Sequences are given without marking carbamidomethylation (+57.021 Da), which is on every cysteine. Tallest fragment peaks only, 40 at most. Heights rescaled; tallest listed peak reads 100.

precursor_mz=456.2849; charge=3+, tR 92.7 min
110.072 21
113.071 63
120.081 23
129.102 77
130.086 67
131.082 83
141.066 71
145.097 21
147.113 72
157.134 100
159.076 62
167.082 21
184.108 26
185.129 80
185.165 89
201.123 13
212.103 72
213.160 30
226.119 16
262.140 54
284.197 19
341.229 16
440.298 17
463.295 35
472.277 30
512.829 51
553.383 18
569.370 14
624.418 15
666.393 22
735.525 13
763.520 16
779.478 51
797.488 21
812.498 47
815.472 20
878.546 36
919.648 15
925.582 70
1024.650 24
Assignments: y1 +K 147.113 | y2 +D 262.140 | y4 +PL 472.277 | y7 +ARL 812.498 | y8 +L 925.582 | y8++ 463.295 | y9 +V 1024.650 | y9++ 512.829 | y10++ +L 569.370 | b2 +GT 159.076 | y1-H2O 129.102 | y1-NH3 130.086 | b2-H2O 141.066 | b3-H2O 212.103 | b9-NH3 878.546 | a2 131.082 | AL-CO internal 157.134 | AL internal 185.129 | LV-CO internal 185.165 | LV internal 213.160 | ALV internal 284.197 | LAR internal 341.229 | VLAR internal 440.298
Top hit: GTALVLARLPLDK (0.99)
Chemical formula: C62H111N17O17; Precursor mass error: -1.1 ppm; Matched intensity: 75%; Protein match: Transportin-3 (Tnpo3, Q6P2B1); Protein's organism: Mus musculus

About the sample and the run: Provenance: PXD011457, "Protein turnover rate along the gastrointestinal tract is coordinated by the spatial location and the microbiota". Sampled organism(s): Mus musculus. Epithelial cells were lysed in boiling SDS buffer, digested with LysC by FASP and fractionated by SAX into pH fractions. Mucus samples were prepared by FASP with guanidinium chloride. Analysis was by nanoLC-MS/MS on a Q Exactive. Sample conditions: fraction: SAX fraction pH 11. Fragmented by HCD.